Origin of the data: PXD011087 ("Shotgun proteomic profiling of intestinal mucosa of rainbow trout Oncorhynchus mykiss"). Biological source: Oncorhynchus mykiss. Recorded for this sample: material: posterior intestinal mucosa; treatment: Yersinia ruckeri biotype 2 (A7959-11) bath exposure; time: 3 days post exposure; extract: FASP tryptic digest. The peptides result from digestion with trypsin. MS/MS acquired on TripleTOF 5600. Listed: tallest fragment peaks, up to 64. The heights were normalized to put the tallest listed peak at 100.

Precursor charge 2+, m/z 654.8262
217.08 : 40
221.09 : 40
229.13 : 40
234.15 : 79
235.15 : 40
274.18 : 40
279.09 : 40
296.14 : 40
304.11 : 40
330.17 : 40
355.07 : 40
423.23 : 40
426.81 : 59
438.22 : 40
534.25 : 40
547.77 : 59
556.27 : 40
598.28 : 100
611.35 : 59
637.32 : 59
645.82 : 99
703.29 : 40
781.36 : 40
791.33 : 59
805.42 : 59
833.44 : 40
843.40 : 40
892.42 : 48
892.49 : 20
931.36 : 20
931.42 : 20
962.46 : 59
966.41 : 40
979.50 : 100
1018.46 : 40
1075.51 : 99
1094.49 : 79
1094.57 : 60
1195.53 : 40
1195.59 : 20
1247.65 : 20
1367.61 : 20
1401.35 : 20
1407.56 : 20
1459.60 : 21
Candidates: {"ITDSSGHTLYSK": "secure, 99%"}
PTMs: none | Formula: C56H89N15O21 | Explained intensity: 45% | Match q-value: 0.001 | Residues whose order the peaks leave open: G6-H7, T8-Y10, S11-K12
Peak identities:
217.08 : 40 <unassigned>
221.09 : 40 <unassigned>
229.13 : 40 <unassigned>
234.15 : 79 <y2>
235.15 : 40 <unassigned>
274.18 : 40 <unassigned>
279.09 : 40 <unassigned>
296.14 : 40 <unassigned>
304.11 : 40 <unassigned>
330.17 : 40 <b3>
355.07 : 40 <unassigned>
423.23 : 40 <unassigned>
426.81 : 59 <unassigned>
438.22 : 40 <y8-NH3^2>
534.25 : 40 <unassigned>
547.77 : 59 <y10^2>
556.27 : 40 <unassigned>
598.28 : 100 <y11^2>
611.35 : 59 <y5>
637.32 : 59 <unassigned>
645.82 : 99 <p-H2O^2>
703.29 : 40 <unassigned>
781.36 : 40 <b8-H2O>
791.33 : 59 <unassigned>
805.42 : 59 <y7>
833.44 : 40 <unassigned>
843.40 : 40 <unassigned>
892.42 : 48 <unassigned>
892.49 : 20 <unassigned>
931.36 : 20 <unassigned>
931.42 : 20 <unassigned>
962.46 : 59 <y9-NH3>
966.41 : 40 <unassigned>
979.50 : 100 <y9>
1018.46 : 40 <unassigned>
1075.51 : 99 <b10>
1094.49 : 79 <y10>
1094.57 : 60 <unassigned>
1195.53 : 40 <unassigned>
1195.59 : 20 <y11>
1247.65 : 20 <unassigned>
1367.61 : 20 <unassigned>
1401.35 : 20 <unassigned>
1407.56 : 20 <unassigned>
1459.60 : 21 <unassigned>